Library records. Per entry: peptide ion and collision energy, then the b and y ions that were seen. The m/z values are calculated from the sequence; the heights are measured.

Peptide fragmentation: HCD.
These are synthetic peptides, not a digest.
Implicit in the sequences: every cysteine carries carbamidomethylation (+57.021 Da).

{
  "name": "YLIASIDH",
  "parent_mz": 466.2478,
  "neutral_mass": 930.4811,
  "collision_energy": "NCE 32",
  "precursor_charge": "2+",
  "peaks": [[156.0768, 84.0, "y1"], [271.1037, 100.0, "y2"], [277.1547, 62.0, "b2"], [328.1741, 2.0, "y6^2+"], [384.1878, 17.0, "y3"], [390.2387, 3.0, "b3"], [471.2198, 48.0, "y4"], [542.2569, 81.0, "y5"], [655.3409, 82.0, "y6"], [768.4250, 12.0, "y7"]]
}

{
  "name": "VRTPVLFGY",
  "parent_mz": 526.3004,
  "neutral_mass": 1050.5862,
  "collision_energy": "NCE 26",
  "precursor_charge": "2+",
  "peaks": [[182.0812, 57.0, "y1"], [239.1026, 100.0, "y2"], [256.1768, 2.0, "b2"], [333.7185, 5.0, "b6^2+"], [357.2245, 3.0, "b3"], [386.1711, 39.0, "y3"], [407.2527, 12.0, "b7^2+"], [435.7634, 10.0, "b8^2+"], [499.2551, 6.0, "y4"], [553.3456, 29.0, "b5"], [666.4297, 92.0, "b6"], [695.3763, 1.0, "y6"], [796.4240, 1.0, "y7"], [813.4981, 79.0, "b7"], [870.5196, 38.0, "b8"]]
}

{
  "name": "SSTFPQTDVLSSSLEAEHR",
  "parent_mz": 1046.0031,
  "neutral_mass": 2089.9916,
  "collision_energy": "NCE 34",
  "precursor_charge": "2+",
  "peaks": [[175.0713, 12.9, "b2"], [175.1190, 100.0, "y1"], [312.1779, 20.8, "y2"], [512.2576, 22.8, "y4"], [1015.4803, 34.8, "y9"], [1128.5643, 26.4, "y10"]]
}

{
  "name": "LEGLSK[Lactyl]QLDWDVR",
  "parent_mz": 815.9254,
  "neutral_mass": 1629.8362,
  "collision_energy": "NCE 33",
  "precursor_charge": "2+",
  "peaks": [[175.1190, 28.9, "y1"], [243.1339, 45.6, "b2"], [274.1874, 100.0, "y2"], [300.1554, 69.9, "b3"], [389.2143, 14.4, "y3"], [413.2395, 3.5, "b4"], [500.2715, 1.8, "b5"], [566.2933, 3.3, "y8^2+"], [575.2936, 45.1, "y4"], [609.8093, 2.0, "y9^2+"], [690.3206, 39.3, "y5"], [700.3876, 2.8, "b6"], [803.4046, 47.5, "y6"], [828.4462, 3.2, "b7"], [931.4632, 62.2, "y7"], [1056.5571, 1.2, "b9"], [1131.5793, 41.8, "y8"], [1218.6113, 98.8, "y9"], [1331.6954, 8.2, "y10"], [1388.7168, 46.1, "y11"], [1517.7594, 4.0, "y12"]]
}

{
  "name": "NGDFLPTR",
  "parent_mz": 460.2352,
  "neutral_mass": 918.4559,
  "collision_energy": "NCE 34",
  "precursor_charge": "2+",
  "peaks": [[172.0717, 25.3, "b2"], [175.1190, 60.1, "y1"], [276.1666, 1.7, "y2"], [287.0986, 21.4, "b3"], [373.2194, 100.0, "y3"], [434.1670, 2.1, "b4"], [486.3035, 30.9, "y4"], [633.3719, 62.6, "y5"], [748.3988, 20.9, "y6"], [805.4203, 14.9, "y7"]]
}

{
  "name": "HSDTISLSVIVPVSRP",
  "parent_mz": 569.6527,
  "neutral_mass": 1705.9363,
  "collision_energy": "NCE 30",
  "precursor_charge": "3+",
  "peaks": [[116.0706, 4.0, "y1"], [278.1661, 29.0, "y5^2+"], [327.7003, 4.0, "y6^2+"], [359.2037, 3.0, "y3"], [377.6901, 1.0, "b7^2+"], [421.2061, 9.0, "b8^2+"], [441.1729, 2.0, "b4"], [458.2722, 6.0, "y4"], [470.7404, 3.0, "b9^2+"], [527.2824, 3.0, "b10^2+"], [554.2569, 7.0, "b5"], [555.3250, 100.0, "y5"], [641.2889, 6.0, "b6"], [654.3933, 25.0, "y6"], [754.3730, 5.0, "b7"], [767.4774, 20.0, "y7"], [841.4050, 10.0, "b8"], [866.5458, 3.0, "y8"], [940.4734, 17.0, "b9"], [953.5778, 2.0, "y9"], [1053.5575, 9.0, "b10"], [1152.6259, 2.0, "b11"]]
}

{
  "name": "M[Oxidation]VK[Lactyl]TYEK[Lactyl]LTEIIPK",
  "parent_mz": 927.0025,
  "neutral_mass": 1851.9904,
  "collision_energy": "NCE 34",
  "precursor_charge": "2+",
  "peaks": [[147.1128, 18.0, "y1"], [244.1656, 100.0, "y2"], [247.1111, 13.9, "b2"], [357.2496, 21.8, "y3"], [447.2272, 58.7, "b3"], [470.3337, 4.2, "y4"], [520.7521, 2.5, "b7^2+"], [548.2748, 8.9, "b4"], [599.3763, 4.3, "y5"], [700.4240, 11.5, "y6"], [711.3382, 3.1, "b5"], [813.5081, 8.5, "y7"], [840.3808, 6.2, "b6"], [1013.6241, 6.0, "y8"], [1040.4968, 8.3, "b7"], [1142.6667, 12.2, "y9"], [1153.5809, 4.4, "b8"], [1305.7301, 12.7, "y10"], [1406.7777, 23.0, "y11"], [1606.8938, 7.9, "y12"]]
}

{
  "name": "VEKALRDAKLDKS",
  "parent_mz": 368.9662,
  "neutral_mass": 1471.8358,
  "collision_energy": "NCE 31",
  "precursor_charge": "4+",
  "peaks": [[106.0499, 29.0, "y1"], [229.1183, 25.0, "b2"], [231.6316, 6.0, "y4^2+"], [234.1448, 44.0, "y2"], [295.6790, 12.0, "y5^2+"], [331.1976, 52.0, "y6^2+"], [349.1718, 33.0, "y3"], [357.2133, 13.0, "b3"], [372.8839, 4.0, "y10^3+"], [375.5644, 4.0, "b10^3+"], [406.7349, 23.0, "b7^2+"], [415.5822, 20.0, "y11^3+"], [428.2504, 15.0, "b4"], [442.2534, 19.0, "b8^2+"], [458.5964, 16.0, "y12^3+"], [462.2558, 46.0, "y4"], [466.7616, 8.0, "y8^2+"], [506.3009, 100.0, "b9^2+"], [523.3036, 20.0, "y9^2+"], [558.8222, 86.0, "y10^2+"], [590.3508, 7.0, "y5"], [622.8697, 10.0, "y11^2+"], [812.4625, 5.0, "b7"], [883.4996, 29.0, "b8"]]
}

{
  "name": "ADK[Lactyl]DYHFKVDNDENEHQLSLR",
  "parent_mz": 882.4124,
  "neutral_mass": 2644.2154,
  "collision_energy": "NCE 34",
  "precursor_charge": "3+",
  "peaks": [[175.1190, 48.5, "y1"], [187.0713, 11.4, "b2"], [288.2030, 13.1, "y2"], [375.2350, 46.8, "y3"], [377.2219, 44.3, "y6^2+"], [387.1874, 38.6, "b3"], [441.7432, 4.8, "y7^2+"], [488.3191, 65.5, "y4"], [498.7647, 17.4, "y8^2+"], [502.2144, 36.7, "b4"], [563.2860, 15.4, "y9^2+"], [616.3777, 100.0, "y5"], [665.2777, 9.5, "b5"], [677.8209, 24.3, "y11^2+"], [735.3344, 30.6, "y12^2+"], [753.4366, 85.7, "y6"], [760.8362, 7.9, "b12^2+"], [784.8686, 19.6, "y13^2+"], [802.3366, 34.4, "b6"], [848.9161, 36.5, "y14^2+"], [922.4503, 32.3, "y15^2+"], [949.4050, 29.8, "b7"], [990.9797, 26.5, "y16^2+"], [996.5221, 42.5, "y8"], [1015.4297, 12.5, "b16^2+"], [1072.5115, 6.7, "y17^2+"], [1077.5000, 14.4, "b8"], [1079.4591, 7.9, "b17^2+"], [1125.5647, 32.4, "y9"], [1130.0249, 15.4, "y18^2+"], [1230.0829, 5.3, "y19^2+"], [1240.5917, 18.0, "y10"], [1291.5953, 18.3, "b10"], [1354.6345, 18.2, "y11"], [1469.6615, 21.9, "y12"], [1520.6652, 9.0, "b12"], [1568.7300, 14.9, "y13"]]
}

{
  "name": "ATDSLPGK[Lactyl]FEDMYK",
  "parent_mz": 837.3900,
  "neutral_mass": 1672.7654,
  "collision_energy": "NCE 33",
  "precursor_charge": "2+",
  "peaks": [[147.1128, 46.4, "y1"], [173.0921, 31.3, "b2"], [288.1190, 7.6, "b3"], [310.1761, 11.1, "y2"], [375.1510, 18.8, "b4"], [556.2435, 13.7, "y4"], [593.7761, 28.9, "y9^2+"], [685.2861, 19.4, "y5"], [832.3546, 20.4, "y6"], [1089.4921, 19.5, "y8"], [1186.5449, 100.0, "y9"]]
}

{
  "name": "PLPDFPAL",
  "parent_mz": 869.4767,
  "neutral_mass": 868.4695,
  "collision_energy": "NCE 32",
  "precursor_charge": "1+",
  "peaks": [[203.1390, 4.0, "y2"], [211.1441, 25.0, "b2"], [300.1918, 100.0, "y3"], [308.1969, 4.0, "b3"], [423.2238, 16.0, "b4"], [447.2602, 27.0, "y4"], [570.2922, 28.0, "b5"], [659.3399, 57.0, "y6"], [667.3450, 5.0, "b6"], [772.4240, 7.0, "y7"]]
}

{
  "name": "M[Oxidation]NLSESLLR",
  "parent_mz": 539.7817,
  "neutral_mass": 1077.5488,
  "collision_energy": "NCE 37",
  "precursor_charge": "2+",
  "peaks": [[175.1190, 32.0, "y1"], [262.0856, 42.0, "b2"], [288.2030, 9.0, "y2"], [375.1697, 15.0, "b3"], [401.2871, 8.0, "y3"], [488.3191, 40.0, "y4"], [617.3617, 30.0, "y5"], [704.3937, 100.0, "y6"], [817.4778, 32.0, "y7"], [931.5208, 12.0, "y8"]]
}

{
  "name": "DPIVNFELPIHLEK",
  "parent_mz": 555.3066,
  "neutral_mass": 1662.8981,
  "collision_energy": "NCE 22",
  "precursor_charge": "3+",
  "peaks": [[147.1128, 3.0, "y1"], [213.0870, 19.0, "b2"], [276.1554, 2.0, "y2"], [320.1949, 2.0, "y5^2+"], [326.1711, 36.0, "b3"], [368.7213, 45.0, "y6^2+"], [389.2395, 3.0, "y3"], [425.2633, 25.0, "y7^2+"], [489.7846, 4.0, "y8^2+"], [526.2984, 7.0, "y4"], [539.2824, 8.0, "b5"], [563.3188, 21.0, "y9^2+"], [620.3402, 68.0, "y10^2+"], [638.3402, 2.0, "b11^2+"], [639.3824, 3.0, "y5"], [669.8745, 100.0, "y11^2+"], [686.3508, 13.0, "b6"], [726.4165, 51.0, "y12^2+"], [736.4352, 68.0, "y6"], [759.4036, 3.0, "b13^2+"], [774.9429, 2.0, "y13^2+"], [815.3934, 36.0, "b7"], [849.5193, 12.0, "y7"], [928.4775, 11.0, "b8"], [978.5618, 6.0, "y8"], [1125.6302, 3.0, "y9"], [1239.6732, 1.0, "y10"]]
}

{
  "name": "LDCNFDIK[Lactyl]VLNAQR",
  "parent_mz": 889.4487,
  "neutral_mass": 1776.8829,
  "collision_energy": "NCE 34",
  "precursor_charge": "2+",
  "peaks": [[175.1190, 79.7, "y1"], [229.1183, 18.6, "b2"], [303.1775, 8.2, "y2"], [374.2146, 16.3, "y3"], [488.2576, 36.5, "y4"], [601.3416, 55.4, "y5"], [700.4100, 48.7, "y6"], [900.5261, 100.0, "y7"], [1013.6102, 50.7, "y8"], [1128.6372, 83.2, "y9"], [1275.7056, 26.7, "y10"], [1389.7485, 16.6, "y11"]]
}